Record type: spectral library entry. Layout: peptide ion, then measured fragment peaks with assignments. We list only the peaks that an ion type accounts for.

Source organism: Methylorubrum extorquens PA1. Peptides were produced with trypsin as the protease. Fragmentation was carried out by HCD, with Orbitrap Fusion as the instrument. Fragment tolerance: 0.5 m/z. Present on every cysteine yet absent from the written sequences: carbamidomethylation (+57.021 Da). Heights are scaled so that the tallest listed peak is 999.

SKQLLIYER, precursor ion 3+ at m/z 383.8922
693.51 <74> [y5+] 581.34 <179> [y4+ iso1] 580.33 <598> [y4+] 570.32 <136> [b5+] 468.31 <221> [y3+ iso1]
467.26 <999> [y3+] 458.37 <113> [b4+ iso1] 457.21 <345> [b4+] 439.27 <70> [b4-H2O+] 344.16 <142> [b3+]
304.05 <167> [y2+] 216.08 <122> [b2+] 198.17 <72> [b2-H2O+] 175.10 <652> [y1+] 136.18 <234> [Imm-Y]
Assignment confidence: very high, 99%